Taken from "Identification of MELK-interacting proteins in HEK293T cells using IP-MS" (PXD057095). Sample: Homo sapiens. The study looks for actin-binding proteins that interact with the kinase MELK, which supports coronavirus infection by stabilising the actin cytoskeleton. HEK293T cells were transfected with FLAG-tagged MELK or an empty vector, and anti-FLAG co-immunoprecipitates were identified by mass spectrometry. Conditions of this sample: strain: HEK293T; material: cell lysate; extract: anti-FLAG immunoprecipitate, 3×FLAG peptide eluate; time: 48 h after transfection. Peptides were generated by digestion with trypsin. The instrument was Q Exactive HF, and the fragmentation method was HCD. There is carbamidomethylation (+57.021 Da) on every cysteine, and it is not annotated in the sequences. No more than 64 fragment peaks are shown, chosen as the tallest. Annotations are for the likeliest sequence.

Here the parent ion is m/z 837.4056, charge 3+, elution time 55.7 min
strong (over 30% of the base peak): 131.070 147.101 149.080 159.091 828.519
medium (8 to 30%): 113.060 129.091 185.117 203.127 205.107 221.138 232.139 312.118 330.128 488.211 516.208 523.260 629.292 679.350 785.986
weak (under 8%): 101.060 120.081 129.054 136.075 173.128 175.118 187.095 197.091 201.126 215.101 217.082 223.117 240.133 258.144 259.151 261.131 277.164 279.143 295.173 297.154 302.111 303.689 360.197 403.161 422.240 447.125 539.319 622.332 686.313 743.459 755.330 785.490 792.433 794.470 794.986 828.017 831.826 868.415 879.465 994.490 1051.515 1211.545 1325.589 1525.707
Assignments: 175.118 y1 +R; 232.139 y2 +G; 360.197 y3 +Q; 523.260 y4 +Y; 622.332 y5 +V; 679.350 y6 +G; 792.433 y7 +L; 879.465 y8 +S; 994.490 y9 +D; 1051.515 y10 +G; 1211.545 y11 +C; 1325.589 y12 +N; 1525.707 y14 +SI; 215.101 b2 +[+42.0106]-AT; 330.128 b3 +D; 516.208 b4 +W; 629.292 b5 +L; 686.313 b6 +G; 197.091 b2-H2O; 312.118 b3-H2O; 755.330 b7-H2O; 868.415 b8-H2O; 488.211 a4; 240.133 internal LGS-H2O; 258.144 internal LGS; 403.161 internal TDW; 447.125 internal NCGD; 136.075 Imm-Y; 159.091 Imm-W
Leading candidate: [+42.0106]-ATDWLGSIVSINCGDSLGVYQGR
Confidence: confident
Runners-up: none found
Elemental formula: C108H168N30O37S
Calculated mass: 2509.1907 Da
Mass error: +1.7 ppm
Cleavages seen: 18 of 22
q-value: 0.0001
Species: Homo sapiens
Precursor neutral mass: 2509.195 Da
Order taken from the database: A1-T2, S7-V9, S10-I11